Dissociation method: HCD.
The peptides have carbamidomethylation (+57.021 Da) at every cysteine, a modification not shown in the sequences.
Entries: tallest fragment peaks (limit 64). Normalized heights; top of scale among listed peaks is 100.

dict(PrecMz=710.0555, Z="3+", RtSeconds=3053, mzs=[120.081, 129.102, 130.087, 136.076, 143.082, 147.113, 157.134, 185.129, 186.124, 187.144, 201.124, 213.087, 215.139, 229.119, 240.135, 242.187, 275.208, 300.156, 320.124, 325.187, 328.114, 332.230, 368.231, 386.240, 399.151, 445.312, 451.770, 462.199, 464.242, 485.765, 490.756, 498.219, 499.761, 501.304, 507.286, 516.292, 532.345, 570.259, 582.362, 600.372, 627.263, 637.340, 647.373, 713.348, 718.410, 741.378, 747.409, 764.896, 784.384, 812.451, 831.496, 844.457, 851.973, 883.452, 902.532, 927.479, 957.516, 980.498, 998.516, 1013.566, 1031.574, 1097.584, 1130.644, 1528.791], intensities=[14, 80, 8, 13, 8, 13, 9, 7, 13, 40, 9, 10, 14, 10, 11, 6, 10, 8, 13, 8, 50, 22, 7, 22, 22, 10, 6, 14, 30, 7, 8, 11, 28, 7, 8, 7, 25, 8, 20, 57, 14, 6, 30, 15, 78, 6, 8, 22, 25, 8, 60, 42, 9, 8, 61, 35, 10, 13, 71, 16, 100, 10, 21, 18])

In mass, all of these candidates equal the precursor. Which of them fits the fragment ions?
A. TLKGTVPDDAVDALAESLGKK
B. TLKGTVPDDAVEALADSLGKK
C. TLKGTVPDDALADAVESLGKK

B fits best.

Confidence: 99%
Explained peaks:
- 129.102: y1-18
- 130.087: y1-17
- 147.113: y1
- 157.134: internal-AL-28
- 185.129: internal-AL
- 186.124: internal-KG
- 187.144: a2
- 201.124: internal-TV
- 213.087: internal-PD
- 215.139: b2
- 229.119: internal-VE
- 242.187: internal-LK
- 275.208: y2
- 300.156: internal-AVE
- 328.114: internal-PDD
- 332.230: y3
- 386.240: internal-KGTV
- 399.151: internal-PDDA
- 445.312: y4
- 451.770: y9^2+
- 464.242: b9^2+
- 490.756: b10-18^2+
- 498.219: internal-PDDAV
- 499.761: b10^2+
- 501.304: b5
- 507.286: y10-18^2+
- 516.292: y10^2+
- 532.345: y5
- 582.362: b6-18
- 600.372: b6
- 627.263: internal-PDDAVE
- 647.373: y6
- 718.410: y7
- 764.896: y15^2+
- 812.451: b8
- 831.496: y8
- 902.532: y9
- 927.479: b9
- 957.516: y19^2+
- 980.498: b10-18
- 998.516: b10
- 1013.566: y10-18
- 1031.574: y10
- 1097.584: b11
- 1130.644: y11
- 1528.791: y15